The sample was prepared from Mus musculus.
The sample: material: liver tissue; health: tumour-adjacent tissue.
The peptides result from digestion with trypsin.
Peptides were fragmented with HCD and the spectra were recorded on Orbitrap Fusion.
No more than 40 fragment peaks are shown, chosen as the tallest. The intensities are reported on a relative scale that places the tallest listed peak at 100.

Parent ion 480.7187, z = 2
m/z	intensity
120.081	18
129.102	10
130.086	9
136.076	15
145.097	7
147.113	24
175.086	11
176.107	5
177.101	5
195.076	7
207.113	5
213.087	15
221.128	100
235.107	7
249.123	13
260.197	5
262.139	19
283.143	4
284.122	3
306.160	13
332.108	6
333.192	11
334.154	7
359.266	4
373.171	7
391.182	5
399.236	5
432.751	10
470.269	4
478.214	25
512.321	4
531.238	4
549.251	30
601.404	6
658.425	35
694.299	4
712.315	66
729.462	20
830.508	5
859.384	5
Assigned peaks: 147.11 is y1 +K; 262.14 is y2 +D; 391.18 is y3 +E; 478.21 is y4 +S; 549.25 is y5 +A; 712.32 is y6 +Y; 859.38 is y7 +F; 249.12 is b2 +TF; 129.10 is y1-18; 130.09 is y1-17; 373.17 is y3-18; 531.24 is y5-18; 694.30 is y6-18; 221.13 is a2; 207.11 is YA-28 internal; 235.11 is YA internal; 332.11 is SED internal; 120.08 is Imm-F; 136.08 is Imm-Y
Interpretation: TFYASEDK (very strong, 99%)
Calculated mass: 959.4236 Da | Precursor error: -0.8 ppm | Cleavages seen: 7 of 7 | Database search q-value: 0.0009 | Neutral mass: 959.423 Da | Peptide ends: one end was not made by the enzyme | Residues whose order the peaks leave open: none